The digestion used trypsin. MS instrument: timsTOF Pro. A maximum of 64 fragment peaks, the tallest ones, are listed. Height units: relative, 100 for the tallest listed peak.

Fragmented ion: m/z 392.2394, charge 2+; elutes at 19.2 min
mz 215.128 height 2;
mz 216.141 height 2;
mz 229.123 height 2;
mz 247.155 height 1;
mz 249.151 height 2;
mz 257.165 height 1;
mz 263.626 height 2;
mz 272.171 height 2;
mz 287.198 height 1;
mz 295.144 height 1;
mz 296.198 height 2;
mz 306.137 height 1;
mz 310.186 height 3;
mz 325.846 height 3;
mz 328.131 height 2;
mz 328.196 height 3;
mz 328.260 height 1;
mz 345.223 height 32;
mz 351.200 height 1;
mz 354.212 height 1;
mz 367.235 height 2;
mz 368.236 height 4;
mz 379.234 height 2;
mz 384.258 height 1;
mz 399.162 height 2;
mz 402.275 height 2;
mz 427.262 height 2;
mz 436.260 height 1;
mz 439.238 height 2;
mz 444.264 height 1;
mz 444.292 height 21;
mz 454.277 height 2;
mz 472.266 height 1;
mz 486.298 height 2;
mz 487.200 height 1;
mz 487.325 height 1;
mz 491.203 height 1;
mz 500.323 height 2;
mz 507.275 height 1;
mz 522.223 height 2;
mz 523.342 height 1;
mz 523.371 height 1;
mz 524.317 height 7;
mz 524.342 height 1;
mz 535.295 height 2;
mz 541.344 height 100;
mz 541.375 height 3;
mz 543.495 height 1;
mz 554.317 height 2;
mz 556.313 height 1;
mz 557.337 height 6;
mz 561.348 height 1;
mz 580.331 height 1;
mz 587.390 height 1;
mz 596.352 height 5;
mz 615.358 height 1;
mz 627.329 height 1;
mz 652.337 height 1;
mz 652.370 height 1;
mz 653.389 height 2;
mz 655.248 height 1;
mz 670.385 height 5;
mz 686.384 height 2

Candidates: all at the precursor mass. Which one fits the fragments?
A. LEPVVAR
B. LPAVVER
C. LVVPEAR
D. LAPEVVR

Choose A, LEPVVAR.

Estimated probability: 0.98
Identified fragments: {"345.223": "y3", "444.292": "y4", "541.344": "y5", "670.385": "y6", "328.196": "y3-NH3", "427.262": "y4-NH3", "524.317": "y5-NH3", "652.370": "y6-H2O", "296.198": "internal PVV", "367.235": "internal PVVA"}